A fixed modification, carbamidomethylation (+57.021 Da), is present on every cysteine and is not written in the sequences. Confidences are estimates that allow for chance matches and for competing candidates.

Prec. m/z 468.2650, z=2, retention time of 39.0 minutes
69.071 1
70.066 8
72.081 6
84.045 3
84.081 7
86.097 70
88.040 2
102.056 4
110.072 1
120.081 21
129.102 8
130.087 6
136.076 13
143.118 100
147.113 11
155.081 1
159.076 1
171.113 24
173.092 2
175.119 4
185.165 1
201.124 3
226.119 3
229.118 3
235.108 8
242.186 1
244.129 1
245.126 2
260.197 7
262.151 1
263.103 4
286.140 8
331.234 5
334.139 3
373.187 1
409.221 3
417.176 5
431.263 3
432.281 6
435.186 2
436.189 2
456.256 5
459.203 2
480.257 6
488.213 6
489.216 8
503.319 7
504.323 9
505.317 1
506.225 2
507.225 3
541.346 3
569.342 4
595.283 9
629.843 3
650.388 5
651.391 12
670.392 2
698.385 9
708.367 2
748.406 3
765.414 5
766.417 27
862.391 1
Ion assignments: 84.08 is imm(K-NH3), 86.10 is imm(L/I), 88.04 is imm(D), 120.08 is imm(F), 129.10 is y1-H2O, 130.09 is y1-NH3, 143.12 is a2, 147.11 is y1, 155.08 is internal AT-H2O, 171.11 is b2, 173.09 is internal AT, 201.12 is internal LD-CO, 226.12 is internal ATA-H2O, 229.12 is internal LD, 235.11 is internal DF-CO, 242.19 is y2-H2O, 244.13 is internal ATA, 260.20 is y2, 263.10 is internal DF, 286.14 is b3, 331.23 is y3, 334.14 is internal DFA, 432.28 is y4, 435.19 is internal DFAT, 503.32 is y5, 650.39 is y6, 765.41 is y7
Possible identities:
- GLDFATALK: very high, 99%
Mods: none
Molecular formula: C43H70N10O13
Mass error: +3.3 ppm
Share of listed intensity explained: 65%
Backbone bonds with an ion: 7 of 8
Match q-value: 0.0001
Precursor neutral mass: 934.515 Da
Order not fixed by the main ion series: G1-L2
Probably co-isolated: RIEGLEIDAFSR, 3+, precursor 469.25. Ions: 175.12 is y1, 262.15 is y2, 409.22 is y3, 456.26 is b4, 480.26 is y4, 569.34 is b5, 595.28 is y5, 698.39 is b6, 708.37 is y6

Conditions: The sample under study is from Burkholderia sp. H5.7(2011). Sample details: strain: SRS-46; genome: SAMN08567954; material: cells; treatment: untreated (no uranium); dose: 0 µM uranium; time: 1 day; medium: 4 M medium with 0.04% yeast extract. Digestion enzyme: trypsin. MS/MS acquired on Q Exactive.